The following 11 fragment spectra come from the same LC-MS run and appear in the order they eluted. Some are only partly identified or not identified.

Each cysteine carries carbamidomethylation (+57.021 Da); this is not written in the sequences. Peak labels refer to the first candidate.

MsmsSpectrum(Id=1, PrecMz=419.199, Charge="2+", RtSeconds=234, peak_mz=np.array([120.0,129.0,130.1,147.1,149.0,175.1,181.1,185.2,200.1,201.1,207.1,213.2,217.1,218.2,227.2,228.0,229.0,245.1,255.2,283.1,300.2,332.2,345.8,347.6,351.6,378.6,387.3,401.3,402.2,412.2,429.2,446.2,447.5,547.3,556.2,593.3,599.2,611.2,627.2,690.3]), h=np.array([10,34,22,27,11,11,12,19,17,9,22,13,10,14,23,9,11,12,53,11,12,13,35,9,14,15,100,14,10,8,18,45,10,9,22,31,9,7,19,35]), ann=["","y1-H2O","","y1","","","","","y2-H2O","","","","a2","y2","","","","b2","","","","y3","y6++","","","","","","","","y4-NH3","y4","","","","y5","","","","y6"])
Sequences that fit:
- M[+15.9949]PFNNAK [99%]
Molecular formula: C36H56N10O11S
Matched intensity: 37%
Source protein: MAP7 domain-containing protein 3 (MAP7D3, Q8IWC1)

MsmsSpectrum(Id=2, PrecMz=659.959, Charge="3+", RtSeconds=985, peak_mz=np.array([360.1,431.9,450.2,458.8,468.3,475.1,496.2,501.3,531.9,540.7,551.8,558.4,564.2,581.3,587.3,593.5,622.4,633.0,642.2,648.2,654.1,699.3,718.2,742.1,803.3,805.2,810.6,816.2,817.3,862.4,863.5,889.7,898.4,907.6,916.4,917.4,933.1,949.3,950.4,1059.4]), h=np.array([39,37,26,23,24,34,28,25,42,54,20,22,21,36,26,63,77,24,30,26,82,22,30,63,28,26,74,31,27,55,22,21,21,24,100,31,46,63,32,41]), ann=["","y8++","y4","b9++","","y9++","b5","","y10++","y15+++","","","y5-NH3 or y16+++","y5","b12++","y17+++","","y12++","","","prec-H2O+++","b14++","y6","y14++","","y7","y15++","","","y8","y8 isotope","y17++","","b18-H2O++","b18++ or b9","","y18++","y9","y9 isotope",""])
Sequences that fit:
- LSSAHSMSDLSGSHMSSEK [99%]
Molecular formula: C78H128N24O32S2
Matched intensity: 71%
Source protein: Rab11 family-interacting protein 2 (RAB11FIP2, Q7L804)

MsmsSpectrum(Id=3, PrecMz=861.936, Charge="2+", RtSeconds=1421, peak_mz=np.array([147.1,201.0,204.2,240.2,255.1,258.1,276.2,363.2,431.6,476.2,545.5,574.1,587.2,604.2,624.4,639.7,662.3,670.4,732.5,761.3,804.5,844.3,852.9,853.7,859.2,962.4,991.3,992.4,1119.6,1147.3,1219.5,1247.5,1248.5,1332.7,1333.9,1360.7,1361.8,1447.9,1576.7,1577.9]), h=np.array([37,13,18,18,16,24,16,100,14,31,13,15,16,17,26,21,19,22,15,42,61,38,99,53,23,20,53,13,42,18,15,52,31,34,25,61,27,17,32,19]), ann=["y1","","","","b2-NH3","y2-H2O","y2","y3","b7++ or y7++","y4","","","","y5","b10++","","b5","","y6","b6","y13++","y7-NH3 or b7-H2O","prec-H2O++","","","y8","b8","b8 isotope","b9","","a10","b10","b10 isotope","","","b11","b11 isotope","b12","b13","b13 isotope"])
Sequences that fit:
- DRVYQVTEQQISEK [99%]
Molecular formula: C73H119N21O27
Matched intensity: 76%
Source protein: Transport and Golgi organization protein 1 homolog (MIA3, Q5JRA6)

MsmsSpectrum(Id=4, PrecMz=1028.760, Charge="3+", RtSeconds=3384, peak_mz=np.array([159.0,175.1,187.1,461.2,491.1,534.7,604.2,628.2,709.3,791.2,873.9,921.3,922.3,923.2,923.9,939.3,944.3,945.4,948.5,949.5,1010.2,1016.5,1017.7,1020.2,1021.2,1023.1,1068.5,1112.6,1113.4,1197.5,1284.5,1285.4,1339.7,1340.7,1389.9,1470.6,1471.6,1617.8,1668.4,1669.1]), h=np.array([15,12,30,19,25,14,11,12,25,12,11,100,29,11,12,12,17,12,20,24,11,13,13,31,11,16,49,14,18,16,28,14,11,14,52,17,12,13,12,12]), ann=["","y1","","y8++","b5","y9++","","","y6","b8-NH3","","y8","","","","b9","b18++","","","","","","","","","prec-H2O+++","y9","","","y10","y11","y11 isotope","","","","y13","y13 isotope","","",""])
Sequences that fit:
- GSQMSTDTMVSNPMFDASEFPDNYEAGR [90%]
Molecular formula: C128H190N34O49S3
Matched intensity: 49%
Source protein: Ral GTPase-activating protein subunit beta (RALGAPB, Q86X10)

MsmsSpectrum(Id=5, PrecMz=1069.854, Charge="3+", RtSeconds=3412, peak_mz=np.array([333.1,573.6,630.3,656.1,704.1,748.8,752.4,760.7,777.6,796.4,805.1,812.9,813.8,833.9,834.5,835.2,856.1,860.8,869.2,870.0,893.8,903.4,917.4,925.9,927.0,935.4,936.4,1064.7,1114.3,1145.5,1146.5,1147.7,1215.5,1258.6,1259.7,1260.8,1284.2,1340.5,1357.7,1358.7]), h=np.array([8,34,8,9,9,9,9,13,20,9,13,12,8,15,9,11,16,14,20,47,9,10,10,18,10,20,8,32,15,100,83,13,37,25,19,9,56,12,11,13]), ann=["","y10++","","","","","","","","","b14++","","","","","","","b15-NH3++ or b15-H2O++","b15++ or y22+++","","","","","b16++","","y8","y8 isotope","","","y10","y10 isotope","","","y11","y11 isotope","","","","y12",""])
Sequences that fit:
- IAFGQSM[+15.9949]DLHYTNNELVIPLTTQDDLDK [90%]
Molecular formula: C140H219N35O49S
Matched intensity: 45%
Source protein: Mitogen-activated protein kinase kinase kinase 2 (MAP3K2, Q9Y2U5)

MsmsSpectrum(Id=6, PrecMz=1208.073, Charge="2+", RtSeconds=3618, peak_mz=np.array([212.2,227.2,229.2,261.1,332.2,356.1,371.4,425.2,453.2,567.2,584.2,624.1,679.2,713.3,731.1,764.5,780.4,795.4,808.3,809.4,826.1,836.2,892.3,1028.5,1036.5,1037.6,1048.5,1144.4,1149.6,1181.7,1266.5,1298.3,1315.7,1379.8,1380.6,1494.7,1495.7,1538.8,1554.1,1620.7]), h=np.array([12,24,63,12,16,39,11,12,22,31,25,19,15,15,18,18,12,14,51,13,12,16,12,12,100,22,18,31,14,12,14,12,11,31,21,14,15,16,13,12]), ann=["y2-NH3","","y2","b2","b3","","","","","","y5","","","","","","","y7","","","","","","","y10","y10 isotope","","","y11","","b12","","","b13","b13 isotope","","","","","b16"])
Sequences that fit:
- M[+15.9949]LAPDPDPNGELLPGSPNPEEPI [90%]
Molecular formula: C105H163N25O38S
Matched intensity: 42%
Source protein: Monocarboxylate transporter 8 (SLC16A2, P36021)

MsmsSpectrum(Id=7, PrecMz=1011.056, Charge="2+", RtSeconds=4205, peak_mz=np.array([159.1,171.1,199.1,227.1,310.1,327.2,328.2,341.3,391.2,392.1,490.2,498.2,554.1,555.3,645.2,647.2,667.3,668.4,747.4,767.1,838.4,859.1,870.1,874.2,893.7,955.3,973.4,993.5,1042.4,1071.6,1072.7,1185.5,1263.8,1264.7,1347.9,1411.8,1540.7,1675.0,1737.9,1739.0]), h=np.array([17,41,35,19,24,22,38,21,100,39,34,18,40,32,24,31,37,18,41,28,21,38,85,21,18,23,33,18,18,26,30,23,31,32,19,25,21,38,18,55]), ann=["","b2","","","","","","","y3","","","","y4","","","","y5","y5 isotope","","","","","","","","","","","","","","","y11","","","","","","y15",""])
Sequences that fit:
- GIIPTEFGDVLIVIYPM[+15.9949]K [90%]
Molecular formula: C96H153N19O26S
Matched intensity: 23%
Source protein: Ral GTPase-activating protein subunit alpha-1 (RALGAPA1, Q6GYQ0)

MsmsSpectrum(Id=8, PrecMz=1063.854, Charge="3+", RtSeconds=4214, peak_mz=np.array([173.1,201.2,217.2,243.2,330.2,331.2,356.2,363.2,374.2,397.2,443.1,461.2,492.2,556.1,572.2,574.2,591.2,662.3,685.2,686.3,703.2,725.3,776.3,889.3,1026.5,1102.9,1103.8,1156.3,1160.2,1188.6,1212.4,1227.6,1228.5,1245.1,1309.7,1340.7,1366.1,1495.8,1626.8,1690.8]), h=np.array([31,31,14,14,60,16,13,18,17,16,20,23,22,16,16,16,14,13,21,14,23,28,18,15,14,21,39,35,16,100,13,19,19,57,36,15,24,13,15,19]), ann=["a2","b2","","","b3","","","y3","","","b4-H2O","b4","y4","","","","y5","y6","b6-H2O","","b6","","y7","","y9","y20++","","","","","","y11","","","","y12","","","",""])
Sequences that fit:
- SLEMLELGLSEAQVM[+15.9949]MALSNHLNAVESEK [55%]
- SLEMLELGLSEAQVMM[+15.9949]ALSNHLNAVESEK [40%]
Source protein: Kinesin light chain 1 (KLC1, Q07866)

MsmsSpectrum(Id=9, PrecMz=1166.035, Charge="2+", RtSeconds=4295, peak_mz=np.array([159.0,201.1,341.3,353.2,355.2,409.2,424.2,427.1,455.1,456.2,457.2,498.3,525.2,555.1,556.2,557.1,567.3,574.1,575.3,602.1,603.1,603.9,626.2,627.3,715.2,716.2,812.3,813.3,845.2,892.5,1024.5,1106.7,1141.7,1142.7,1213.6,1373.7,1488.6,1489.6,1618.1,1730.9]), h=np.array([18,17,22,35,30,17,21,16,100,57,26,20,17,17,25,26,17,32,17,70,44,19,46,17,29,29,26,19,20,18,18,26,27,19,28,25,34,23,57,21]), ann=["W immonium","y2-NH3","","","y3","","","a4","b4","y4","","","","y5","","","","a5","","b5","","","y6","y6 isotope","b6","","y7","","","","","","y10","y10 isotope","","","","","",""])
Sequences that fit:
- [-17.0265]-QLDDFLEDCASELWAVTHAK [90%]
Molecular formula: C103H151N25O35S
Matched intensity: 46%
Source protein: Protein moonraker (KIAA0753, Q2KHM9)

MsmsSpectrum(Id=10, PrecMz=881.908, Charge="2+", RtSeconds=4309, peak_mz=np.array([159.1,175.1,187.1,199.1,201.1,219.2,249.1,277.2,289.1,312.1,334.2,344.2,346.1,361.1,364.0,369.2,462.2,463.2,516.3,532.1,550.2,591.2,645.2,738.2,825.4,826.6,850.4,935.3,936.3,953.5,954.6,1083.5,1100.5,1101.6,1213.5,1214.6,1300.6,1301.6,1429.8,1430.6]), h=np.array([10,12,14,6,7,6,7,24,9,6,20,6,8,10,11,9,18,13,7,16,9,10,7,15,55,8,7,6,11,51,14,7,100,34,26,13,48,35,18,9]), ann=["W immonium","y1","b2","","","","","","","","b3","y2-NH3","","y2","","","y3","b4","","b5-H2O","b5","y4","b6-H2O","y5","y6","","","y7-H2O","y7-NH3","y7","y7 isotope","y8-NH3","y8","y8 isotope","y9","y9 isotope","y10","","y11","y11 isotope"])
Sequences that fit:
- DAFESLFQSFETWR [99%]
Molecular formula: C82H111N19O25
Matched intensity: 79%
Source protein: E3 ubiquitin-protein ligase TRIM13 (TRIM13, O60858)

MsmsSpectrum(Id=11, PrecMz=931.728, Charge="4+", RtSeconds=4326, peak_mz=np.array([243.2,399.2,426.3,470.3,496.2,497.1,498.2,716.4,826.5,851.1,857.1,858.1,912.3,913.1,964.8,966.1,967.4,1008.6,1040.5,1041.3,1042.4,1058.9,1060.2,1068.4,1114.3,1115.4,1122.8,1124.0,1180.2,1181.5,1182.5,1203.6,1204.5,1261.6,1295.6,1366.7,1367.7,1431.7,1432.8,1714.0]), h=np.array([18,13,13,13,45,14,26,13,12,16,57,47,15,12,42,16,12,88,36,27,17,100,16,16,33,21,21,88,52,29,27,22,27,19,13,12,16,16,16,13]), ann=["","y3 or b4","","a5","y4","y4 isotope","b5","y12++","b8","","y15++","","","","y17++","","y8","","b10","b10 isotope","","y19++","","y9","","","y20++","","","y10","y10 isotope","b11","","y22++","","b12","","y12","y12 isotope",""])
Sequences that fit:
- GPMLVNTLVDYYLETSSQPALHILTTLQEPHDK [90%]
Molecular formula: C167H263N41O53S
Matched intensity: 53%
Source protein: Hamartin (TSC1, Q92574)

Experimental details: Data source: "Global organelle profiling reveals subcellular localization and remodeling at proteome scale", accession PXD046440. Organisms in this study: Homo sapiens and Human coronavirus OC43. Experimental condition: strain: HEK293; material: cells. Cleavage enzyme: trypsin. The measurements used Orbitrap Fusion Lumos as the mass spectrometer and HCD for fragmentation. Expect fragment mass errors of up to 0.5 m/z.